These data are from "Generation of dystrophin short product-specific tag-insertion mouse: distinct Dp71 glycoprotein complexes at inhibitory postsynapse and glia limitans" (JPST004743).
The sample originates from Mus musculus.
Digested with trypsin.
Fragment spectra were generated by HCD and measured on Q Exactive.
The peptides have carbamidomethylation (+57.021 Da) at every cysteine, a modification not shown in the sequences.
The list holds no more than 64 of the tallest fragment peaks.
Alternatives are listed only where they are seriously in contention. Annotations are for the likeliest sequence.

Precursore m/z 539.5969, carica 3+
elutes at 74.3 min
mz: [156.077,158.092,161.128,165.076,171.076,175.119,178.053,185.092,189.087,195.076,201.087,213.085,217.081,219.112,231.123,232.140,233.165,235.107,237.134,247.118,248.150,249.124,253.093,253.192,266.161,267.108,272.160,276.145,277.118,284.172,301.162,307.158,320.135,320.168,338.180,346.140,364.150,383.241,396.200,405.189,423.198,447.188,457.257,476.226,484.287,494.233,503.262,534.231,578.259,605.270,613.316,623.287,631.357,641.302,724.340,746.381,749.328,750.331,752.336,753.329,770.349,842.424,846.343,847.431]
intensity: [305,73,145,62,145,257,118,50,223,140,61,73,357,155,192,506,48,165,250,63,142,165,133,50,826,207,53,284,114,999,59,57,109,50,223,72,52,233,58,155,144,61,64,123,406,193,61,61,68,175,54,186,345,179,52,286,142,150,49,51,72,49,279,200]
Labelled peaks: {"y2+": 284.172, "y3+": 383.241, "y4+": 484.287, "y5+": 631.357, "y6+": 746.381, "y7+": 847.431, "b3+": 423.198, "b4+": 494.233, "b5+": 641.302, "b6+": 770.349, "b2-H2O+": 276.145, "b3-H2O+": 405.189, "b4-H2O+": 476.226, "b5-H2O+": 623.287, "b6-H2O+": 752.336, "a2+": 266.161, "int. TD-CO": 189.087, "int. EA": 201.087, "int. TD": 217.081, "int. AF": 219.112, "int. VH": 237.134, "int. FT": 249.124, "int. HE": 267.108, "int. FE": 277.118, "int. TVH": 338.180, "int. TDF-H2O": 346.140, "int. TDF": 364.150}
Best hit: [Formyl]-KHEAFETDFTVHK
Chance of being right: 85%
Other candidates: -
Calculated monoisotopic mass: 1615.7631 Da
Mass error: +3.6 ppm
Bond coverage: 9 of 12
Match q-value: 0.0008
Organism: Mus musculus
Order not fixed by the main ion series: K1-E3, H12-K13